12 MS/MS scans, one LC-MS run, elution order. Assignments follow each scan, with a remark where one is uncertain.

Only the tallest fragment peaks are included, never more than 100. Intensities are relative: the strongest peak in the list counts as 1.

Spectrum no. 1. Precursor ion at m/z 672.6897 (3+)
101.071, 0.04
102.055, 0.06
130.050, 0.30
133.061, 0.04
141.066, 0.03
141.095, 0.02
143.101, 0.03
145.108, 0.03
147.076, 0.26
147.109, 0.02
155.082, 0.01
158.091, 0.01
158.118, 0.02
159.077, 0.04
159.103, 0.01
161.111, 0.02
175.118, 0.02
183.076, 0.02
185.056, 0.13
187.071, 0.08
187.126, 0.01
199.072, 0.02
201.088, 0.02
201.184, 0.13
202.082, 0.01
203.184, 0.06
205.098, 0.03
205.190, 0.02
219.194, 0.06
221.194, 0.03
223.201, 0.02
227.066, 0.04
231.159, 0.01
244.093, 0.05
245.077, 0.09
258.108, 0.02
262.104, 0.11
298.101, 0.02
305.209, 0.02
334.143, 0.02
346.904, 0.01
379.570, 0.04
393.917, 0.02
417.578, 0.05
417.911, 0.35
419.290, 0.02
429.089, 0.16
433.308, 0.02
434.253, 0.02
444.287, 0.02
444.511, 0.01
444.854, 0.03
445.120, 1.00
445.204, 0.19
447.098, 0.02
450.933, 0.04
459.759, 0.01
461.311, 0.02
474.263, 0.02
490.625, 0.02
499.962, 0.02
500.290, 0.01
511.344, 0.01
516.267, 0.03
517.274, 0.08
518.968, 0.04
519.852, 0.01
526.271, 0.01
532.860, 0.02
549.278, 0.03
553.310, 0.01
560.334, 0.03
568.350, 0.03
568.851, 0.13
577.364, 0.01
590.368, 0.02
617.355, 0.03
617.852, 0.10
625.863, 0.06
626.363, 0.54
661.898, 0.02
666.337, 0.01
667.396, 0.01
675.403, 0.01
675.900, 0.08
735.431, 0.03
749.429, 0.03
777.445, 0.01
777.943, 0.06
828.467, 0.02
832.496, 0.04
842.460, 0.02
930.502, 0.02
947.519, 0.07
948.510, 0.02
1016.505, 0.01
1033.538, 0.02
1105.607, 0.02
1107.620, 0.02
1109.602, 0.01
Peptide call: unassigned

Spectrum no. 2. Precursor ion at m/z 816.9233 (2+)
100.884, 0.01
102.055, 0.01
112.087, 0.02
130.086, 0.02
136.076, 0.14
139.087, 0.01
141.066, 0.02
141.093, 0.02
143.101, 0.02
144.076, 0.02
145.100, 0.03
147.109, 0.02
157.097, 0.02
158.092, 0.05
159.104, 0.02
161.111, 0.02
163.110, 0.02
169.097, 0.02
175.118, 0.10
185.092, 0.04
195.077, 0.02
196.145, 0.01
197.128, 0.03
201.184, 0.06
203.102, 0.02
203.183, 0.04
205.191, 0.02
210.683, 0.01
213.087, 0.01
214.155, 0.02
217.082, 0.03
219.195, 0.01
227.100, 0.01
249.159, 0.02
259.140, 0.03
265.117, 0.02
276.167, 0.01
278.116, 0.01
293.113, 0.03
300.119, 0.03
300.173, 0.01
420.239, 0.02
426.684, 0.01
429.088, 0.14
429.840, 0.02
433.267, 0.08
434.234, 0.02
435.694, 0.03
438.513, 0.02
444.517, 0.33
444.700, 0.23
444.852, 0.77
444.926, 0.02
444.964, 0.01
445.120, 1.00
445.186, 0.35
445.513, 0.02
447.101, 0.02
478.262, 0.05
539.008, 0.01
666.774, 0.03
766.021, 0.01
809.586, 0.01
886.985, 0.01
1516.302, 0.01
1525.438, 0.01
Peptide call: unknown

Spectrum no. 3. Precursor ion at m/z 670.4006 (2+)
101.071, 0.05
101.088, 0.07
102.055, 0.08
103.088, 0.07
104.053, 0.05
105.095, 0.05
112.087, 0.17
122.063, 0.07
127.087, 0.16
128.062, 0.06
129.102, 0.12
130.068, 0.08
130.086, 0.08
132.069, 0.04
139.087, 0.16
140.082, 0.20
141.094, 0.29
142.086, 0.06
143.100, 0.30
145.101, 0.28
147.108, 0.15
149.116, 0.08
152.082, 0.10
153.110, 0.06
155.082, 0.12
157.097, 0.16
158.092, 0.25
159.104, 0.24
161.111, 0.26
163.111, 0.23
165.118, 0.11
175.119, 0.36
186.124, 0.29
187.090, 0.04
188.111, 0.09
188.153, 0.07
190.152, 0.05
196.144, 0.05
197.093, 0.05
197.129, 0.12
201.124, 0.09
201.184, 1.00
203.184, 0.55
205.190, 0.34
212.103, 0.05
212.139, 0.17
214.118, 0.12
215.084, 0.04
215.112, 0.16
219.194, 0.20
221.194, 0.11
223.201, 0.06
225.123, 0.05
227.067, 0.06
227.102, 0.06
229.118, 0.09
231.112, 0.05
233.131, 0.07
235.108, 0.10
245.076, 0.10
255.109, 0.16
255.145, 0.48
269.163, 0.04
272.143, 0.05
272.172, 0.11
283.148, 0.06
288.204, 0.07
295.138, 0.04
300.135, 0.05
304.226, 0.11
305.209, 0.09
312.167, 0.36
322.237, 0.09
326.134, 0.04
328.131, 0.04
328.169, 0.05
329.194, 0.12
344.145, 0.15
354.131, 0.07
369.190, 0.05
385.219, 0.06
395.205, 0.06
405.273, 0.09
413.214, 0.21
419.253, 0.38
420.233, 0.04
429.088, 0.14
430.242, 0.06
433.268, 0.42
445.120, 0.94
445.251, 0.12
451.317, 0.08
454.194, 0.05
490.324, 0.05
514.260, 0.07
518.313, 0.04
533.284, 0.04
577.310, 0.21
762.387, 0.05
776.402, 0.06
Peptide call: unassigned

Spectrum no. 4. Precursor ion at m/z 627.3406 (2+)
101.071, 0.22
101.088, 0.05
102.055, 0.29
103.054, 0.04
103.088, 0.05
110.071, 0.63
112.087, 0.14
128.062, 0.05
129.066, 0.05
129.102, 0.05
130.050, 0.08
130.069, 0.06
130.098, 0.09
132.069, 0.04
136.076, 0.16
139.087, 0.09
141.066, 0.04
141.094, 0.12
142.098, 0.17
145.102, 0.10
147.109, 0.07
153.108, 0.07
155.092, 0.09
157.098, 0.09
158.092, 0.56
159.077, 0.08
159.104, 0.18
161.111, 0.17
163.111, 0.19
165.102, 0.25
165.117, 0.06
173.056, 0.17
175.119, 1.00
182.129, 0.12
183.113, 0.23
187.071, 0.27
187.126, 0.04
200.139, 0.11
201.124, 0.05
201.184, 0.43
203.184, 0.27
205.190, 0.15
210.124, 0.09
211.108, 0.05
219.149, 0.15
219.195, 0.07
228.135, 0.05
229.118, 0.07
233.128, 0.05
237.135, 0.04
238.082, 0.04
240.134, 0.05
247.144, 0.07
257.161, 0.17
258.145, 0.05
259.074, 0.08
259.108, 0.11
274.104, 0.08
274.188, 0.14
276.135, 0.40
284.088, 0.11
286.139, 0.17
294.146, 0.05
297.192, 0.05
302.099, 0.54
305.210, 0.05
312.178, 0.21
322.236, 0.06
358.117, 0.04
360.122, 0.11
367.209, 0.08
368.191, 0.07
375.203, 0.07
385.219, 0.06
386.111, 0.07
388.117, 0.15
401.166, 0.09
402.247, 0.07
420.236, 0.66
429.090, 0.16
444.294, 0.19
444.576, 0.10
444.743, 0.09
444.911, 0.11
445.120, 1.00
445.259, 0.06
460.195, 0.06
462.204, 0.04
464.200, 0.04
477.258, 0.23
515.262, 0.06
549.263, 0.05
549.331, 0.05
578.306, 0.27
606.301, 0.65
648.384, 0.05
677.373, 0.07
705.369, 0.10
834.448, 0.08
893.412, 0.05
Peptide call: (+304.21)-DGEVFQVR, 0.99
Formula: C48[13C]7H88N15[15N]O17
Matched intensity: 33%
Bond coverage: 7 of 7
Order taken from the database: none
Labelled peaks: y1+ = 175.12, b1+ = 420.24, b3+ = 606.30, y1-NH3+ = 158.09, immonium E = 102.06, a3+ = 578.31, b2+ = 477.26, immonium Q = 101.07, int. GEV = 286.14, y2-NH3+ = 257.16, immonium R-NH3 = 112.09, y2+ = 274.19, b4+ = 705.37, y7+ = 834.45, a4+ = 677.37, int. VFQ = 375.20, y3+ = 402.25, y3-NH3+ = 385.22, intact tag = 305.21, y5+ = 648.38

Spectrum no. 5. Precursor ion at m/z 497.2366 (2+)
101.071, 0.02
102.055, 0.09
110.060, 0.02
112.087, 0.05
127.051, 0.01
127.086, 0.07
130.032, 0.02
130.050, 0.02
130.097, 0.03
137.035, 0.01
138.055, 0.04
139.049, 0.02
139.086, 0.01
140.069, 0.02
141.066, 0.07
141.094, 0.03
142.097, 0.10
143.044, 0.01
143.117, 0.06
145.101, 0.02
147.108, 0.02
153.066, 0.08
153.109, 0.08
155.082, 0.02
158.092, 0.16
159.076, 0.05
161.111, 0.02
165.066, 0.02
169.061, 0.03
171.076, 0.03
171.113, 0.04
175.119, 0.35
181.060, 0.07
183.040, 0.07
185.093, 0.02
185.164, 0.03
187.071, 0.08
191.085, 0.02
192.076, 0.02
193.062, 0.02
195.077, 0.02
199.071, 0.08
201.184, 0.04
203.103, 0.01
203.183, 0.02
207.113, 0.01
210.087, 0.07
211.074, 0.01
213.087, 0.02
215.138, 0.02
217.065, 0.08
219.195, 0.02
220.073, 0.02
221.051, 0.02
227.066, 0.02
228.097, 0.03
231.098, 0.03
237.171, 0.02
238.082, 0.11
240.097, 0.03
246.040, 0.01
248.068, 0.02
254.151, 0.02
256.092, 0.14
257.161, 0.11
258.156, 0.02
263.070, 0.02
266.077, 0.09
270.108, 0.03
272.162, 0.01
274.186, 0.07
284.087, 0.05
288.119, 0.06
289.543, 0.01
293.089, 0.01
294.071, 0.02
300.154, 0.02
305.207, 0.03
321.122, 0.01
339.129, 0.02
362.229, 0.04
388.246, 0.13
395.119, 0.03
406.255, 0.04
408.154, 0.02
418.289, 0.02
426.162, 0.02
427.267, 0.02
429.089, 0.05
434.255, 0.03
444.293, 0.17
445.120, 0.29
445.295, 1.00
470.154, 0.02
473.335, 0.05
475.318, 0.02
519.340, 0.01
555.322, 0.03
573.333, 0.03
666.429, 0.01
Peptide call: unknown

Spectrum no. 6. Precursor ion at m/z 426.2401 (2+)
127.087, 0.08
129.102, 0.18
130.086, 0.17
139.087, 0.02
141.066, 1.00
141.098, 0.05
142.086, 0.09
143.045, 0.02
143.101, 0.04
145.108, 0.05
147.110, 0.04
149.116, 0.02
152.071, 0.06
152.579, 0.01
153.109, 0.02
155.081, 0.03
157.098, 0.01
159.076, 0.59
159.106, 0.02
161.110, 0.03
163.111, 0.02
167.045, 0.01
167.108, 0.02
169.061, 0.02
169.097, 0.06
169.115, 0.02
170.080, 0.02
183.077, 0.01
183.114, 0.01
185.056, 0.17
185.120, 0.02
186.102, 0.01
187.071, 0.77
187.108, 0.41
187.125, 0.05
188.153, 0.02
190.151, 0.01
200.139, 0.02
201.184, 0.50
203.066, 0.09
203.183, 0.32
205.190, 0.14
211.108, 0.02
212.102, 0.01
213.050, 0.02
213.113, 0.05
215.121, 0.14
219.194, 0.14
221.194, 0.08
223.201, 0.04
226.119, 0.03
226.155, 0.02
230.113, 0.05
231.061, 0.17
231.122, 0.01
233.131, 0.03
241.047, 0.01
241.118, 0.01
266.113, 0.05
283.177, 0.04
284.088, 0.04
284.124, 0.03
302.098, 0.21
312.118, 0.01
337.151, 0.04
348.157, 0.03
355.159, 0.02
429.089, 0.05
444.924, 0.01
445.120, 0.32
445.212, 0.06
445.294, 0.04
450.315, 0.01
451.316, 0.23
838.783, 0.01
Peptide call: no confident match

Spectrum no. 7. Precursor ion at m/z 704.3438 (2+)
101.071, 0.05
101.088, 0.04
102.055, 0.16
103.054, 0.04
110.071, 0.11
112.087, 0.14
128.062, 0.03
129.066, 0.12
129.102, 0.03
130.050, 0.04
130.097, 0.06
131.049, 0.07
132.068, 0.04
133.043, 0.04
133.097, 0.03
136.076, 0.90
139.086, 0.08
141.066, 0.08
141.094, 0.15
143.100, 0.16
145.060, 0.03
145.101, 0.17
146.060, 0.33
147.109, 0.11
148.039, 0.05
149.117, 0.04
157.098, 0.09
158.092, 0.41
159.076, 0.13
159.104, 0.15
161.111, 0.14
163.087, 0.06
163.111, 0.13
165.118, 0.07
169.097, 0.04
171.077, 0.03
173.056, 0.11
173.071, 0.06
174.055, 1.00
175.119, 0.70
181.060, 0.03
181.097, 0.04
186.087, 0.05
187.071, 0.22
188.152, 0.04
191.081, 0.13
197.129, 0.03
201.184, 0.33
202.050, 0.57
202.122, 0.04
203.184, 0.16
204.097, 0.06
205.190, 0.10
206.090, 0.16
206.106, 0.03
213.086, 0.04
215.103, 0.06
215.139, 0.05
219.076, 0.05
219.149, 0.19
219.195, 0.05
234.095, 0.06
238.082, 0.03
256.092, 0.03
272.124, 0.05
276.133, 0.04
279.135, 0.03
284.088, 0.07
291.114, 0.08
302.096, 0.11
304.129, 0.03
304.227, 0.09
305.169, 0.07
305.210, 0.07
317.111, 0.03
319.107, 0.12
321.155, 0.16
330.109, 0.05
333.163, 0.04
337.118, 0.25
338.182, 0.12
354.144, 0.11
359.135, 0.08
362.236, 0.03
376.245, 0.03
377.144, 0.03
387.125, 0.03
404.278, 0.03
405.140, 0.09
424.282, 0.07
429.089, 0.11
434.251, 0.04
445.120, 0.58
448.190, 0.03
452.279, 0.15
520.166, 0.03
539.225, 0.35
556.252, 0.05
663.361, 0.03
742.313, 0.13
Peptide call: no reliable match

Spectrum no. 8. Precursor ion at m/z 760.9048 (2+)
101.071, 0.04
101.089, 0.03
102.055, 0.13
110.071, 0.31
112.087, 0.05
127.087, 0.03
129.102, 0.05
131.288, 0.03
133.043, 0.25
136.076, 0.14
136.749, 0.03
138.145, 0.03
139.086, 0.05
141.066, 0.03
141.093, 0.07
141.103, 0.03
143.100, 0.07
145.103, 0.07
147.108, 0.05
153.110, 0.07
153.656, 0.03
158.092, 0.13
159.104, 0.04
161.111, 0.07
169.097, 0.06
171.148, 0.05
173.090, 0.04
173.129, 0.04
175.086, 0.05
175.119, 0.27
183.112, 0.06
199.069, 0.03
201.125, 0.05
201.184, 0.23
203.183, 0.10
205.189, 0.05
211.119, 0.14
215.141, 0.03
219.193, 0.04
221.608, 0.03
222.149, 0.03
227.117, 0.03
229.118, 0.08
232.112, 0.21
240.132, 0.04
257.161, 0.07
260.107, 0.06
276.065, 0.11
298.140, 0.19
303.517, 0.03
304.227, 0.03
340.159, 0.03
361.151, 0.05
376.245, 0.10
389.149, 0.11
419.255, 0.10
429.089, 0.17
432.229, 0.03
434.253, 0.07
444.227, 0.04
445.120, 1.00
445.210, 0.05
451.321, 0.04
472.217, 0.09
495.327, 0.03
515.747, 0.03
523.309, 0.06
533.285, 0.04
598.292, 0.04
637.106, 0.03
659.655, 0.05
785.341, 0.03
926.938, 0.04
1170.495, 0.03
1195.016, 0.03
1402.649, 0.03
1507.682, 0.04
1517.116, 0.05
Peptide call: unidentified

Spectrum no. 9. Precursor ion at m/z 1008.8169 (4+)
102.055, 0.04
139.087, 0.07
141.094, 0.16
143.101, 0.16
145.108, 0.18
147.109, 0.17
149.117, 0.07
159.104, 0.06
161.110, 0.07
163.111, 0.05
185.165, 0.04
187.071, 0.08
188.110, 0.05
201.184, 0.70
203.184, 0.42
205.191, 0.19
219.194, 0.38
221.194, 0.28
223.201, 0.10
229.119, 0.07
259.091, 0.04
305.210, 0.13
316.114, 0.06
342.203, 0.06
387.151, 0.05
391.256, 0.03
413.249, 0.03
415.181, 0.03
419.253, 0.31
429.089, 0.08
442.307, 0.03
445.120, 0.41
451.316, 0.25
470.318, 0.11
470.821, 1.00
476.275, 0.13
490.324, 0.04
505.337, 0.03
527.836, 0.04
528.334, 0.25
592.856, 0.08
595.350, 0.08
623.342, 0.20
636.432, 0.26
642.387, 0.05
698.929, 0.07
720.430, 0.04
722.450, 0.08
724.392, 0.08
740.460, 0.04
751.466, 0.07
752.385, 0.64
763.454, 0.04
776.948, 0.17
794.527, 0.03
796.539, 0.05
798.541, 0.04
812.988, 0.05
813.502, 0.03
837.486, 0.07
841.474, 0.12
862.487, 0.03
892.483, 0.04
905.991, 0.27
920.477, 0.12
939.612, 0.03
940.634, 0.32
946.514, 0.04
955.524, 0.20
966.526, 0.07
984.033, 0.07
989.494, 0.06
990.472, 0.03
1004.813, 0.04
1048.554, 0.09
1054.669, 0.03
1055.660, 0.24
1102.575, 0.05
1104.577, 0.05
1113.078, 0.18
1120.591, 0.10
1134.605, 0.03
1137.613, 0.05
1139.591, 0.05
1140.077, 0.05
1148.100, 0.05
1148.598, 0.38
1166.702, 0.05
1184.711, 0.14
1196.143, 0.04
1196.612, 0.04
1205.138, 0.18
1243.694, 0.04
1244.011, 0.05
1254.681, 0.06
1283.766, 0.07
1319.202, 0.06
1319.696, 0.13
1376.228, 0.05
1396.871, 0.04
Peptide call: (+304.21)-NGFEPASLK(+304.21)EEVGEEAIVELVENGK(+304.21)K(+304.21), 0.99
Formula: C151[13C]28H295N43[15N]4O56
Matched intensity: 52%
Bond coverage: 21 of 25
Order taken from the database: P5-A6, S7-L8, L20-E22
Labelled peaks: y3++ = 470.82, b4+ = 752.39, b16++ = 1148.60, y3+ = 940.63, b1+ = 419.25, b11++ = 905.99, y1+ = 451.32, b12++ = 955.52, b3+ = 623.34, b17++ = 1205.14, b15++ = 1113.08, b9++ = 776.95, b2+ = 476.28, intact tag = 305.21, b19++ isotope = 1319.70, b10++ = 841.47, b6+ = 920.48, b8+ = 1120.59, b14++ = 1048.55, a3+ = 595.35, int. GE = 187.07, a4+ = 724.39, int. EV = 229.12, b13++ = 984.03, b19++ = 1319.20, int. IVE = 342.20, b7-H2O+ = 989.49, int. GEE = 316.11, b18++ = 1254.68, b16-NH3++ = 1140.08, int. GEEA = 387.15, b16-H2O++ = 1139.59, y5-NH3+ = 1166.70, b8-H2O+ = 1102.58, b15-NH3++ = 1104.58, immonium E = 102.06, a6+ = 892.48, b17-NH3++ = 1196.61, b17-H2O++ = 1196.14, int. EE = 259.09, b12-H2O++ = 946.51, y4++ = 527.84, int. GK(+304.21) = 490.32, b7-NH3+ = 990.47, a1+ = 391.26, int. EEVG = 415.18, y4+ = 1054.67, y2++ = 442.31

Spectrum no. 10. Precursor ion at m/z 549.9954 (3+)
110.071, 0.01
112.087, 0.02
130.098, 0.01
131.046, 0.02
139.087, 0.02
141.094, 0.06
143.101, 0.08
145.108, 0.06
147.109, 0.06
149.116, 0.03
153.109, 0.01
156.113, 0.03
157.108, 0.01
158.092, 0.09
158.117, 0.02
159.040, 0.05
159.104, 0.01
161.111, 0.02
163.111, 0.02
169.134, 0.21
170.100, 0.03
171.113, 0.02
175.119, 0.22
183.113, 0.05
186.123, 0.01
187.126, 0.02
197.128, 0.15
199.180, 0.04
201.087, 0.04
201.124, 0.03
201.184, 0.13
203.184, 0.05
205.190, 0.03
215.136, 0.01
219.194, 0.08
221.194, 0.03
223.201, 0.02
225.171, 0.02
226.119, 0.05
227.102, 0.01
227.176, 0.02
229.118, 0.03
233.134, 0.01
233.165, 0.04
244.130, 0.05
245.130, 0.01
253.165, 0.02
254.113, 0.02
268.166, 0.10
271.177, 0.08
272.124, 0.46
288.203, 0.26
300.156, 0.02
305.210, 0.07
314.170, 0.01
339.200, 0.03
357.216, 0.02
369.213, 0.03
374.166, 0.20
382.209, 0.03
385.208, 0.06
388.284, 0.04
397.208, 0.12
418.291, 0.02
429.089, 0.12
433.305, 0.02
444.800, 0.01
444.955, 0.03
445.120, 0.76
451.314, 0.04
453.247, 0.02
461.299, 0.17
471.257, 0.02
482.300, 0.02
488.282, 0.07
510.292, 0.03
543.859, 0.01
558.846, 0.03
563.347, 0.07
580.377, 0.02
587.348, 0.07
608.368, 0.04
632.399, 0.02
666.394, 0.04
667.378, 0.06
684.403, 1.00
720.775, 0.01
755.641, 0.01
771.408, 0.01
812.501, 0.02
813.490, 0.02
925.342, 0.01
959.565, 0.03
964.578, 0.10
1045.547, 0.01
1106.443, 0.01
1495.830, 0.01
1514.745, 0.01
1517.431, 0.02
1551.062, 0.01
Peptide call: not identified

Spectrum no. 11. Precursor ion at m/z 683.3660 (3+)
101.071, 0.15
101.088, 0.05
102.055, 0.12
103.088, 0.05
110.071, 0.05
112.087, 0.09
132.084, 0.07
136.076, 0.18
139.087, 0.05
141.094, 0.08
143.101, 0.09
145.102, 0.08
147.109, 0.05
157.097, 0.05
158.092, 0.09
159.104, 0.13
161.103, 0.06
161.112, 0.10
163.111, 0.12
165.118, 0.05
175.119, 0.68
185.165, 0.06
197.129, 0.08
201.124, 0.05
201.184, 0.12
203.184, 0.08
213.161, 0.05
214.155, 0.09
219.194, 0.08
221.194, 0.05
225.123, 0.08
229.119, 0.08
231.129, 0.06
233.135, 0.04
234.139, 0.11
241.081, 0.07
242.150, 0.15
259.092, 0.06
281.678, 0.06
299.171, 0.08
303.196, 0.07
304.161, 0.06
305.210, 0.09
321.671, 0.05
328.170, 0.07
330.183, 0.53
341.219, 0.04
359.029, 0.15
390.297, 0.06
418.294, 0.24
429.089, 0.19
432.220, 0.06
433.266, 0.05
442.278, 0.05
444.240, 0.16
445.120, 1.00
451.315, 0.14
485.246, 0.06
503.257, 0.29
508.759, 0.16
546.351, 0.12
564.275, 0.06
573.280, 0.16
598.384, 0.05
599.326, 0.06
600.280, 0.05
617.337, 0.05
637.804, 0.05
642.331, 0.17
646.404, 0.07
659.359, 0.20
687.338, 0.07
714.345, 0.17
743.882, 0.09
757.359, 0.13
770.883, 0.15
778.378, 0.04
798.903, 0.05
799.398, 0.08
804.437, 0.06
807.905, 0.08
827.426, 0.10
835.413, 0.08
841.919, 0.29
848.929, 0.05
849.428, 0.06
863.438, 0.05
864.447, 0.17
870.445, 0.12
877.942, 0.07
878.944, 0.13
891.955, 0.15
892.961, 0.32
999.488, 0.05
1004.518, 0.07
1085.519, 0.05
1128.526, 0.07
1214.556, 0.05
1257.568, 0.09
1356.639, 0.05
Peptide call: unassigned

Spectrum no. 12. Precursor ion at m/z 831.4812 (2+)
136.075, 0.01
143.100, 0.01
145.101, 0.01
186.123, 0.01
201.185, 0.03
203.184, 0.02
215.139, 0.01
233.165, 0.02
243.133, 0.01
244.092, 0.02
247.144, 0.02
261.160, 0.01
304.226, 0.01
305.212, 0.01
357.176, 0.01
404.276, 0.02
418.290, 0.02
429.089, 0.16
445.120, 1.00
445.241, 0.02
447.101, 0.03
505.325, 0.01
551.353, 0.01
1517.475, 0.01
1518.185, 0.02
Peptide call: not identified

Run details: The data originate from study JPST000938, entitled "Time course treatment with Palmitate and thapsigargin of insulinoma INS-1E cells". This sample is of Rattus rattus origin. Sample conditions: material: INS-1E insulinoma cells; strain: INS-1E. Protease: trypsin. Tandem mass spectra were obtained on LTQ Orbitrap Velos by means of HCD fragmentation.